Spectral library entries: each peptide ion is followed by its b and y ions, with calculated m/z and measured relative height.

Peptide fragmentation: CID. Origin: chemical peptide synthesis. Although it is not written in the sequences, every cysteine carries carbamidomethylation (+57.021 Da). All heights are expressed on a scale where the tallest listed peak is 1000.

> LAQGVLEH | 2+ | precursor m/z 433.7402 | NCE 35
156.077 [220] (y1) / 185.128 [290] (b2) / 249.140 [30] (y4++) / 277.650 [20] (y5++) / 285.119 [100] (y2) /
313.187 [290] (b3) / 341.680 [1000] (y6++) / 370.208 [100] (b4) / 377.198 [30] (y7++) / 398.203 [330] (y3) /
469.277 [180] (b5) / 497.272 [80] (y4) / 554.293 [820] (y5) / 582.361 [60] (b6) / 682.352 [590] (y6) /
711.404 [70] (b7) / 753.389 [50] (y7)

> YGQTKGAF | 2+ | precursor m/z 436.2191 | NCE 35
166.086 [690] (y1) / 211.624 [20] (y4++) / 221.092 [390] (b2) / 237.123 [50] (y2) / 289.650 [40] (b5++) /
294.145 [130] (y3) / 326.177 [330] (y6++) / 349.151 [350] (b3) / 353.680 [150] (b7++) / 354.687 [90] (y7++) /
422.240 [250] (y4) / 450.198 [100] (b4) / 523.287 [900] (y5) / 578.293 [150] (b5) / 635.315 [120] (b6) /
651.346 [540] (y6) / 706.352 [1000] (b7) / 708.367 [470] (y7)

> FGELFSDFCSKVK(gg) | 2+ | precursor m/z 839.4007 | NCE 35
261.156 [310] (y1) / 334.140 [180] (b3) / 360.224 [260] (y2) / 447.224 [190] (b4) / 488.319 [160] (y3) /
499.242 [30] (y7++) / 542.758 [20] (y8++) / 575.351 [290] (y4) / 594.292 [140] (b5) / 616.292 [40] (y9++) /
672.834 [120] (y10++) / 681.324 [50] (b6) / 709.326 [40] (b12++) / 735.382 [360] (y5) / 737.356 [120] (y11++) /
765.867 [40] (y12++) / 796.351 [220] (b7) / 882.450 [420] (y6) / 943.420 [90] (b8) / 997.477 [350] (y7) /
1084.509 [1000] (y8) / 1103.450 [100] (b9) / 1190.482 [60] (b10) / 1231.578 [540] (y9) / 1318.577 [210] (b11) /
1344.662 [70] (y10) / 1417.646 [660] (b12)

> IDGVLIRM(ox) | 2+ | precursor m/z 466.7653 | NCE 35
166.053 [80] (y1) / 229.118 [140] (b2) / 286.140 [60] (b3) / 322.154 [230] (y2) / 352.710 [20] (y6++) /
384.242 [10] (b7++) / 385.208 [310] (b4) / 410.223 [20] (y7++) / 435.238 [550] (y3) / 498.292 [130] (b5) /
548.323 [1000] (y4) / 611.376 [90] (b6) / 647.391 [40] (y5) / 704.412 [360] (y6) / 767.477 [110] (b7) /
819.439 [50] (y7)

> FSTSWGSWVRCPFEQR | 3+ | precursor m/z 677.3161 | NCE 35
235.108 [47] (b2) / 303.178 [47] (y2) / 418.690 [47] (y6++) / 432.220 [23] (y3) / 496.740 [140] (y7++) /
546.274 [140] (y8++) / 579.289 [23] (y4) / 609.267 [70] (b5) / 639.314 [140] (y9++) / 666.288 [1000] (b6) /
711.341 [884] (y11++) / 804.380 [628] (y12++) / 836.372 [47] (y6) / 847.896 [512] (y13++) / 864.385 [47] (b14++) /
898.420 [954] (y14++) / 941.936 [256] (y15++)

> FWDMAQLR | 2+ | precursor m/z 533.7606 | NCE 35
175.119 [90] (y1) / 288.203 [50] (y2) / 334.155 [350] (b2) / 416.262 [90] (y3) / 449.182 [180] (b3) /
460.226 [50] (y7++) / 487.299 [160] (y4) / 580.222 [30] (b4) / 618.339 [170] (y5) / 651.260 [40] (b5) /
733.366 [1000] (y6) / 779.318 [30] (b6) / 892.402 [30] (b7) / 919.445 [40] (y7)

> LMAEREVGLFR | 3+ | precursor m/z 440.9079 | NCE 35
218.139 [20] (y3++) / 245.132 [120] (b2) / 246.650 [10] (y4++) / 322.187 [10] (y2) / 415.215 [60] (b7++) /
435.271 [50] (y3) / 492.293 [80] (y4) / 503.277 [60] (y8++) / 538.796 [1000] (y9++) / 604.316 [250] (y10++)

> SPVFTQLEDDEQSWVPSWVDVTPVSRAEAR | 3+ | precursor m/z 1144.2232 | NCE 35
431.229 [10] (b4) / 443.249 [30] (y8++) / 493.773 [40] (y9++) / 543.307 [30] (y10++) / 600.820 [50] (y11++) /
650.354 [30] (y12++) / 660.335 [20] (b6) / 743.394 [40] (y13++) / 773.419 [30] (b7) / 786.910 [30] (y14++) /
835.436 [1000] (y15++) / 885.490 [220] (y8) / 902.462 [20] (b8) / 978.010 [70] (y17++) / 1017.489 [30] (b9) /
1021.526 [90] (y18++) / 1085.606 [80] (y10) / 1132.516 [30] (b10) / 1150.077 [10] (y20++) / 1207.590 [60] (y21++) /
1261.558 [10] (b11) / 1265.104 [20] (y22++) / 1329.625 [150] (y23++) / 1389.617 [40] (b12) / 1450.197 [60] (y25++) /
1476.649 [20] (b13) / 1500.720 [20] (y26++) / 1623.789 [10] (y28++) / 1628.775 [10] (b29++) / 1761.797 [60] (b15)

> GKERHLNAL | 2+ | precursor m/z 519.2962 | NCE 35
186.124 [90] (b2) / 203.139 [20] (y2) / 315.166 [50] (b3) / 317.182 [40] (y3) / 361.209 [80] (b6++) /
418.230 [460] (b7++) / 426.738 [20] (y7++) / 430.266 [20] (y4) / 453.749 [1000] (b8++) / 471.267 [50] (b4) /
490.785 [40] (y8++) / 567.325 [50] (y5) / 608.326 [100] (b5) / 721.410 [280] (b6) / 723.426 [130] (y6) /
835.453 [30] (b7) / 852.469 [100] (y7)

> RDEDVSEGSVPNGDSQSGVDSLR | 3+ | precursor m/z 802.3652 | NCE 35
375.235 [20] (y3) / 416.178 [10] (b7++) / 431.225 [20] (y8++) / 444.688 [20] (b8++) / 474.741 [10] (y9++) /
488.204 [20] (b9++) / 490.262 [60] (y4) / 516.205 [10] (b4) / 532.254 [10] (y10++) / 537.739 [10] (b10++) /
560.765 [30] (y11++) / 589.330 [20] (y5) / 615.273 [80] (b5) / 643.286 [10] (b12++) / 646.352 [50] (y6) /
666.313 [1000] (y13++) / 671.797 [40] (b13++) / 702.305 [50] (b6) / 715.847 [100] (y14++) / 729.311 [20] (b14++) /
733.384 [80] (y7) / 759.363 [60] (y15++) / 772.827 [40] (b15++) / 787.874 [70] (y16++) / 831.348 [40] (b7) /
836.856 [30] (b16++) / 852.395 [20] (y17++) / 861.442 [20] (y8) / 880.372 [40] (b17++) / 888.369 [30] (b8) /
895.911 [50] (y18++) / 908.883 [20] (b18++) / 945.445 [40] (y19++) / 948.474 [30] (y9) / 958.417 [170] (b19++) /
975.401 [90] (b9) / 1015.930 [70] (b20++) / 1059.446 [10] (b21++) / 1063.501 [20] (y10) / 1067.480 [10] (y21++) /
1074.470 [500] (b10) / 1115.988 [30] (b22++) / 1120.523 [20] (y11) / 1331.619 [310] (y13)

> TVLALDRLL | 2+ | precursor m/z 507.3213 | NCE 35
201.123 [310] (b2) / 245.186 [60] (y2) / 314.207 [190] (b3) / 315.203 [30] (y5++) / 385.245 [330] (b4) /
401.287 [70] (y3) / 407.263 [270] (y7++) / 441.774 [390] (b8++) / 456.797 [20] (y8++) / 498.329 [370] (b5) /
516.314 [360] (y4) / 613.356 [40] (b6) / 629.398 [460] (y5) / 700.435 [470] (y6) / 769.457 [240] (b7) /
813.519 [1000] (y7) / 882.541 [380] (b8)